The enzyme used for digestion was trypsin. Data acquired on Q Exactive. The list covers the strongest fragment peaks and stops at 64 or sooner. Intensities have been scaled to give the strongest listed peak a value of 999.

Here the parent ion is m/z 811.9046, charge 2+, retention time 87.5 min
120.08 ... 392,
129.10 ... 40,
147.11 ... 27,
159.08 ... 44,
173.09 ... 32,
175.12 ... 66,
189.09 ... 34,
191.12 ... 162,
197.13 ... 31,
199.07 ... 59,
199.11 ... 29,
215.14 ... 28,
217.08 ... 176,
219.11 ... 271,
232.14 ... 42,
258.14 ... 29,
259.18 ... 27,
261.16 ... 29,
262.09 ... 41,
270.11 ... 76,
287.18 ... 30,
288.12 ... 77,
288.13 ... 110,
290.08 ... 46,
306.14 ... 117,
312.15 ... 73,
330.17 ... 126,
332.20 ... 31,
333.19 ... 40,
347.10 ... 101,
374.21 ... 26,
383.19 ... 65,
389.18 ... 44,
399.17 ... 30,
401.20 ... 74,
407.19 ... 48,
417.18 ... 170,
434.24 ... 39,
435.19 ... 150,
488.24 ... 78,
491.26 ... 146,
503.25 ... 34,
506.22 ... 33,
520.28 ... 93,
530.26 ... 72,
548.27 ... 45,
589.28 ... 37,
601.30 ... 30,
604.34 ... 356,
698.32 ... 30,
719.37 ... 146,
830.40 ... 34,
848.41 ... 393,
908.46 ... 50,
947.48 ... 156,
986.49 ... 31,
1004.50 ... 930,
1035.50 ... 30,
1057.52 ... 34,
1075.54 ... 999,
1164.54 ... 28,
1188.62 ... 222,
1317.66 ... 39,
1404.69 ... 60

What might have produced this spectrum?
FASEIAGVEDLGTTGR (high, 99%)

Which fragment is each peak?
1075.54 y11+, 1004.50 y10+, 848.41 y8+, 120.08 imm F, 604.34 y6+, 219.11 b2+, 1188.62 y12+, 217.08 SE internal, 417.18 b4-H2O+, 191.12 a2+, 947.48 y9+, 435.19 b4+, 719.37 y7+, 491.26 y5+, 330.17 SEI internal, 306.14 b3+, 288.13 b3-H2O+, 520.28 a5+, 288.12 ASE internal, 270.11 ASE-H2O internal, 401.20 ASEI internal, 312.15 SEI-H2O internal, 530.26 b5-H2O+, 175.12 y1+, 1404.69 y14+, 199.07 SE-H2O internal, 407.19 a4+, 548.27 b5+, 159.08 AS internal, 232.14 y2+, 333.19 y3+, 1317.66 y13+, 434.24 y4+, 1057.52 y11-H2O+, 189.09 SE-CO internal, 830.40 y8-H2O+, 986.49 y10-H2O+, 601.30 b6-H2O+
Likely co-fragmented peptide: C(+57.02)EGIEFDAITPDEK, charge 2, m/z 812.36; its peaks: 147.11 y1+, 290.08 b2+, 347.10 b3+, 589.28 y5+, 1035.50 y9+, 1164.54 y10+